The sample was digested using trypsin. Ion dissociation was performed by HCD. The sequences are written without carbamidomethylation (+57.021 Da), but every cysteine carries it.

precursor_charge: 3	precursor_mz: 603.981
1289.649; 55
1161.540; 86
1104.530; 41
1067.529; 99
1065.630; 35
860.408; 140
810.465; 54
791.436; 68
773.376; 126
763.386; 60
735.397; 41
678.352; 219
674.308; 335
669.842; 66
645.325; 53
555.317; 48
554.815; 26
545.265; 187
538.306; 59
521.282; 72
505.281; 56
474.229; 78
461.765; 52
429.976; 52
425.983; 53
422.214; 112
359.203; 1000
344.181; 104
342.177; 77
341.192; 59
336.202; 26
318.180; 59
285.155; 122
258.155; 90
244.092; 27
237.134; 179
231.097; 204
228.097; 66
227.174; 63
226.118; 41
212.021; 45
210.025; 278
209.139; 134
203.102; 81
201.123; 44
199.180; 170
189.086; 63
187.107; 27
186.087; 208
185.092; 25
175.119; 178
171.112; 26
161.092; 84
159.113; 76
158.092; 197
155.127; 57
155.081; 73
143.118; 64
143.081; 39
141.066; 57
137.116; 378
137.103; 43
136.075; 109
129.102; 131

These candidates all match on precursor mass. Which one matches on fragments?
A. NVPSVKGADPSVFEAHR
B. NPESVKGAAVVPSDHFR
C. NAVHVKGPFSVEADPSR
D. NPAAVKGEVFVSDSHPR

C, i.e. NAVHVKGPFSVEADPSR.

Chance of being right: 0.99
Assigned peaks:
ion	m/z
AV-CO internal	143.12
GP internal	155.08
a2	158.09
SV-CO internal	159.11
AV internal	171.11
y1	175.12
PS internal	185.09
b2	186.09
SV internal	187.11
VH-CO internal	209.14
VH internal	237.13
b3	285.16
VHV internal	336.20
y3-H2O	341.19
y3-NH3	342.18
y3	359.20
b4	422.21
y4	474.23
b5	521.28
y5	545.27
y12²⁺	645.33
y6	674.31
y14²⁺	763.39
y7	773.38
y8	860.41
y10	1104.53
y11	1161.54
y12	1289.65